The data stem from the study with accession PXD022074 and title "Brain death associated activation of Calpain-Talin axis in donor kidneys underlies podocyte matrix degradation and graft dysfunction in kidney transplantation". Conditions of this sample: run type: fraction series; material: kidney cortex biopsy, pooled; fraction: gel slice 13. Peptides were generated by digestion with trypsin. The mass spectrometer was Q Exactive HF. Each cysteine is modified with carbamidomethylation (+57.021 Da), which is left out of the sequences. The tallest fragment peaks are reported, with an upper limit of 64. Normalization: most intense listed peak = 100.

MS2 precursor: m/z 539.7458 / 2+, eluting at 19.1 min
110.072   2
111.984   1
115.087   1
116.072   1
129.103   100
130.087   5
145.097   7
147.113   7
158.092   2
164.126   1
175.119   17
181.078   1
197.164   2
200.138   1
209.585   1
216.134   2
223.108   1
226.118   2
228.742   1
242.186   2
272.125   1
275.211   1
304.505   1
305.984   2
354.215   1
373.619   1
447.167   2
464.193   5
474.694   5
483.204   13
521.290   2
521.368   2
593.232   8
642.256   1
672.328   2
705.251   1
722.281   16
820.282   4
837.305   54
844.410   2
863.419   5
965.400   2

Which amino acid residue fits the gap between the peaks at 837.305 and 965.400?
The spacing comes out at 128.095. That corresponds to lysine (K), residue mass 128.095.

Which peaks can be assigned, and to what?
y1-NH3	158.09
y1	175.12
b2	242.19
y3-NH3	447.17
y3	464.19
y7-NH3^2	474.69
y7^2	483.20
y4	593.23
y5-NH3	705.25
y5	722.28
y6-NH3	820.28
y6	837.31
y7	965.40

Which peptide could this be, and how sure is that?
1. LKDEECER [very strong, 99%]

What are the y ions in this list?
y1, y3, y4, y5, y6 and y7.

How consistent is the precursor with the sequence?
The m/z should be 539.7453 in theory, so the error is +0.9 ppm.

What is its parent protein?
Guanine nucleotide exchange factor for Rab-3A (RAB3IL1, Q8TBN0), residues 92 to 99 (not unique: other genes encoding it, 1).

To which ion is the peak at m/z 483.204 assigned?
The peak at m/z 483.204 comes from y7^2, that is, the last 7 residues (KDEECER), charge 2+.